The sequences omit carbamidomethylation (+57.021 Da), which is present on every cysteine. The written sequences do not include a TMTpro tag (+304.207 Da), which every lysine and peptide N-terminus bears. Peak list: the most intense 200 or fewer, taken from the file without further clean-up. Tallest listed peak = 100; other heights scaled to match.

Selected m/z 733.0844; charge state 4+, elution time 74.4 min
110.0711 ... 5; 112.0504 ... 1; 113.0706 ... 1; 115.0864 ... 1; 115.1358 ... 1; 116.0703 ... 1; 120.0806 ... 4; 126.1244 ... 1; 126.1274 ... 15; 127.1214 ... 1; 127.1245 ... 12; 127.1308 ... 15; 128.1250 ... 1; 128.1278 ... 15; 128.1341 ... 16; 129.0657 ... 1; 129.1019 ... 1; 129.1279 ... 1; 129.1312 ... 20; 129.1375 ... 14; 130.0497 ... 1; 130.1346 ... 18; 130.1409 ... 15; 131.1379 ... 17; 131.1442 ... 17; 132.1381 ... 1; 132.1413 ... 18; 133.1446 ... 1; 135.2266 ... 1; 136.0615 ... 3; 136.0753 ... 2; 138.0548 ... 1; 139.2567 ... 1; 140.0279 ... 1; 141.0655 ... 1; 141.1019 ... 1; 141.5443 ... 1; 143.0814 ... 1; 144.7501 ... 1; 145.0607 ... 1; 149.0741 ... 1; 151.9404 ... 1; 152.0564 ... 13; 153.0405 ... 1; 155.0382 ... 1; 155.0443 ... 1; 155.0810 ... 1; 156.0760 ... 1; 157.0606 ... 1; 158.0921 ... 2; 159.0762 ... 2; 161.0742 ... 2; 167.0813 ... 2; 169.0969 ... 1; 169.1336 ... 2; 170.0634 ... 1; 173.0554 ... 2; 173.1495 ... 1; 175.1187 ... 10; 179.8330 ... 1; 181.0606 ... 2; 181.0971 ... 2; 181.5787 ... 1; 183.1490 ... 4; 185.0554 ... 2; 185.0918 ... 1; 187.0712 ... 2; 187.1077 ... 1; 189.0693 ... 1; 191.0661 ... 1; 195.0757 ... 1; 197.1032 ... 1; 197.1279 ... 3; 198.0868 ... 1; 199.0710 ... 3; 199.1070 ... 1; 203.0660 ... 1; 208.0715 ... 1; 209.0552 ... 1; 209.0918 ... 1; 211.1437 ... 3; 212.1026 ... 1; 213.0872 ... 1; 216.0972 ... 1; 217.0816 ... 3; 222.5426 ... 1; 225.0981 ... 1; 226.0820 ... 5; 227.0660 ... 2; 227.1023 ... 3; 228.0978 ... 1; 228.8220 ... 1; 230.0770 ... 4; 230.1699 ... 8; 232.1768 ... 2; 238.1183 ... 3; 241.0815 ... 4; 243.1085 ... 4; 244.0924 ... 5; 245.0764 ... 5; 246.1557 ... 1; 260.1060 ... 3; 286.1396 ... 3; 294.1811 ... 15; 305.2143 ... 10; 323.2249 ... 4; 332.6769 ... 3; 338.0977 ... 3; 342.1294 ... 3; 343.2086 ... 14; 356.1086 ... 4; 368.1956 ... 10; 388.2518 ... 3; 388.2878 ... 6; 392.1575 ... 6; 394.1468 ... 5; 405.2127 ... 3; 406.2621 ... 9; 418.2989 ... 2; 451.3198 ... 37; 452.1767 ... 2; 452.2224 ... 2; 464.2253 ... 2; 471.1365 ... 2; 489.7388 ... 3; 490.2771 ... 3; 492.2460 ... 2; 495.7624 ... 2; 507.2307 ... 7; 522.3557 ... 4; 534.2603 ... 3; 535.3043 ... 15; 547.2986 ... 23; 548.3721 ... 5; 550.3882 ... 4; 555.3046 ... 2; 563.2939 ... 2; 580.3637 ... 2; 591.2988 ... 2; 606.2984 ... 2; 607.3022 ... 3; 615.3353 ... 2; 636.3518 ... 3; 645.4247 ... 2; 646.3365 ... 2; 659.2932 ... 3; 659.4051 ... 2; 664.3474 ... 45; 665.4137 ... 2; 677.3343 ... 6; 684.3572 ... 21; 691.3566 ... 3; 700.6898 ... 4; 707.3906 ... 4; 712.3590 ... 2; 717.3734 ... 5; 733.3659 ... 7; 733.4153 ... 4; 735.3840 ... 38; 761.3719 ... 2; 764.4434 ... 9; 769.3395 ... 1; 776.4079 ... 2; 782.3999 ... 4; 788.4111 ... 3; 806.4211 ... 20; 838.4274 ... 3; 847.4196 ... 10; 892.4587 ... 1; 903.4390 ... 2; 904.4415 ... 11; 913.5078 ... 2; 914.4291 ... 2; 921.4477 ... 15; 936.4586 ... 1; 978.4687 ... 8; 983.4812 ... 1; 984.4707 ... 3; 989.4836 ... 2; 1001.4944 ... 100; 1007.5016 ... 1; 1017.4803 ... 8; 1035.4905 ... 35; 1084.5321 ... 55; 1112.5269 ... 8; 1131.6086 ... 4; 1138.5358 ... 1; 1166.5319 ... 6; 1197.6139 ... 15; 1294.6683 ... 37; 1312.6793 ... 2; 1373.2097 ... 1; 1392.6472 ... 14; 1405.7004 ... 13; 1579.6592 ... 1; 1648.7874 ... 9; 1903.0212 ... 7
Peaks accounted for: 1001.49 y9, 1084.53 y10-H3PO4, 664.35 b3, 735.38 b4, 1294.67 y12-H3PO4, 1035.49 b8, 547.30 y5, 684.36 y6, 129.13 reporter ion, 806.42 b5, 130.13 reporter ion, 132.14 reporter ion, 131.14 reporter ion, 131.14 reporter ion, 128.13 reporter ion, 127.13 reporter ion, 921.45 b6, 1197.61 y11-H3PO4, 126.13 reporter ion, 535.30 b2, 128.13 reporter ion, 130.14 reporter ion, 1392.65 y12, 343.21 y3, 129.14 reporter ion, 127.12 reporter ion, 904.44 y8, 847.42 y7, 305.21 tag ion, 175.12 y1, 406.26 b1, 1017.48 b8-H2O, 978.47 b7, 1166.53 b9, 392.16 int. PLT[+79.9663], 110.07 imm. H, 226.08 int. NE-H2O, 244.09 int. NE, 717.37 b4-H2O, 707.39 a4, 120.08 imm. F, 183.15 int. PL-CO, 230.08 int. DGG, 243.11 int. QN, 211.14 int. PL, 659.29 int. PGYHGF, 260.11 int. MQ, 490.28 y4, 788.41 b5-H2O, 636.35 a3, 984.47 y9-NH3, 227.10 int. EP, 136.08 imm. Y, 903.44 b6-H2O, 187.07 int. AD, 646.34 b3-H2O, 712.36 y13-H3PO4++, 173.06 int. DG, 159.08 int. AD-CO, 158.09 y1-NH3, 161.07 int. GM-CO, 1138.54 a9, 189.07 int. GM, 115.09 int. AA-CO, 169.10 int. PA, 132.14 reporter ion, 129.13 reporter ion, 209.09 int. EP-H2O, 143.08 int. AA, 216.10 int. NE-CO, 145.06 int. DG-CO, 141.10 int. PA-CO, 127.12 reporter ion, 1007.50 a8, 126.12 reporter ion, 155.08 int. PG, 128.13 reporter ion, 199.11 int. EP-CO, 246.16 y2, 133.14 reporter ion
Match: TEEAADGGMQNEPLT[+79.9663]PGYHGFPAR 0.99
Modifications: phosphorylation on T15
Chemical formula: C117[13C]7H187N32[15N]2O44PS
Calculated monoisotopic mass: 2928.3074 Da
Error: +0.4 ppm
Backbone bonds with an ion: 19 of 23
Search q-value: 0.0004
Taxon: Mus musculus
Order not fixed by the main ion series: Q10-E12, P13-T15

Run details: Derived from Mus musculus. The sample: material: chondrocytes; extract: phosphopeptide enriched (Fe-NTA); fraction: 07. The protease here was trypsin. Spectrometer: Orbitrap Fusion Lumos.